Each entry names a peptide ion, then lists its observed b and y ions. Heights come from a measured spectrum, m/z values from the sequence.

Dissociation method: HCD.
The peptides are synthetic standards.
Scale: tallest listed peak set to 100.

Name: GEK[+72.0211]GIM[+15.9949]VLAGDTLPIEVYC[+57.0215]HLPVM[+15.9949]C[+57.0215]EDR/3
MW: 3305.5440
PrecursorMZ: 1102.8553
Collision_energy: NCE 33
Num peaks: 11
175.119 100 y1
187.071 16 b2
290.146 31 y2
387.187 82 b3
444.209 36 b4
557.293 40 b5
704.328 32 b6
803.397 14 b7
916.481 16 b8
1132.013 28 y18^2
1373.698 31 b13

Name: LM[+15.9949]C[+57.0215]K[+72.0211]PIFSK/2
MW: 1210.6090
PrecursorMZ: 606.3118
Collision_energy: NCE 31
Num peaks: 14
147.113 46 y1
234.145 62 y2
261.127 31 b2
359.667 7 b5^2
381.213 52 y3
396.237 2 y6^2
476.252 1 y7^2
494.297 5 y4
591.350 100 y5
791.466 33 y6
831.410 1 b6
978.479 1 b7
1065.511 3 b8
1098.532 17 y8

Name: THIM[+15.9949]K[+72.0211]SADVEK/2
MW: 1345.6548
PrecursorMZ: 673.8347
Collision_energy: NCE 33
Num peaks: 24
147.113 28 y1
239.114 100 b2
276.155 19 y2
352.198 35 b3
375.224 19 y3
393.694 2 b6^2
429.213 1 b7^2
486.726 5 b8^2
490.251 8 y4
498.239 1 y8^2
499.233 7 b4
554.781 1 y9^2
561.288 7 y5
623.311 23 y10^2
648.320 17 y6
699.349 6 b5
786.381 5 b6
848.436 18 y7
857.419 3 b7
972.445 30 b8
995.471 24 y8
1071.514 11 b9
1108.555 39 y9
1200.557 9 b10

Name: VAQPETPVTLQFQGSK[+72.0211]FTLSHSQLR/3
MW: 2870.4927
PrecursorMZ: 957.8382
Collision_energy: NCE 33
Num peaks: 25
171.113 92 b2
175.119 75 y1
288.203 21 y2
299.171 56 b3
416.262 14 y3
503.294 69 y4
626.314 14 b6
640.353 60 y5
727.385 94 y6
840.469 28 y7
854.444 31 y14^2
918.474 24 y15^2
941.516 77 y8
975.016 19 y16^2
1016.523 13 b18^2
1025.539 31 y17^2
1088.585 77 y9
1123.600 100 y19^2
1287.172 76 y22^2
1288.701 53 y10
1375.733 42 y11
1432.754 98 y12
1560.813 41 y13
1707.881 74 y14
1835.940 35 y15

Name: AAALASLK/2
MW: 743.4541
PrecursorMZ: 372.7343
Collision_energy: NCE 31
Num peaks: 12
143.081 78 b2
147.113 20 y1
214.119 25 b3
260.197 12 y2
266.179 4 y5^2
301.697 2 y6^2
327.203 5 b4
347.229 15 y3
418.266 41 y4
531.350 39 y5
602.387 100 y6
673.424 21 y7

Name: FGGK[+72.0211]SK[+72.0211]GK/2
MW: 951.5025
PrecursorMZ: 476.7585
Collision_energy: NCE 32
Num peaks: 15
147.113 47 y1
204.134 16 y2
205.097 55 b2
262.119 10 b3
346.203 3 y5^2
374.714 21 y6^2
375.195 2 b6^2
403.224 20 y7^2
404.250 23 y3
462.235 23 b4
491.282 57 y4
549.267 6 b5
691.398 11 y5
748.420 51 y6
805.441 100 y7

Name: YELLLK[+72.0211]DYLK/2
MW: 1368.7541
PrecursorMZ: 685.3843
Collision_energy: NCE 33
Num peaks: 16
147.113 20 y1
260.197 10 y2
293.113 100 b2
406.197 30 b3
423.260 16 y3
426.247 4 y6^2
474.258 2 b7^2
482.789 3 y7^2
519.281 5 b4
538.287 23 y4
738.403 39 y5
851.487 62 y6
964.571 42 y7
1077.655 48 y8
1110.572 1 b8
1206.698 8 y9

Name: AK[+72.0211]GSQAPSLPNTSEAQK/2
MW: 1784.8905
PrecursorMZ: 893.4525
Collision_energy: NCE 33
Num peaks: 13
147.113 25 y1
272.160 71 b2
275.171 18 y2
329.182 73 b3
346.208 56 y3
544.273 18 b5
562.283 16 y5
562.291 16 b11^2
615.310 25 b6
874.427 100 y8
987.511 7 y9
1171.595 85 y11
1242.632 18 y12

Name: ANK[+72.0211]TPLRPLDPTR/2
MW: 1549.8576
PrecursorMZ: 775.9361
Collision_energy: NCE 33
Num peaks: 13
175.119 16 y1
186.087 1 b2
276.167 1 y2
373.219 100 y3
386.203 4 b3
487.251 2 b4
697.388 1 b6
698.383 4 y6
853.489 3 b7
854.484 2 y7
1063.626 1 b9
1178.653 96 b10
1376.753 2 b12

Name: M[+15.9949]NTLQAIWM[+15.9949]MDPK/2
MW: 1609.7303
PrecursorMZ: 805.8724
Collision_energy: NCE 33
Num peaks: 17
147.113 10 y1
244.166 100 y2
262.086 78 b2
359.193 8 y3
363.133 48 b3
476.217 9 b4
490.233 12 y4
604.276 3 b5
637.268 10 y5
675.313 8 b6
788.397 2 b7
823.348 29 y6
936.432 17 y7
1007.469 30 y8
1135.527 22 y9
1248.612 11 y10
1349.659 6 y11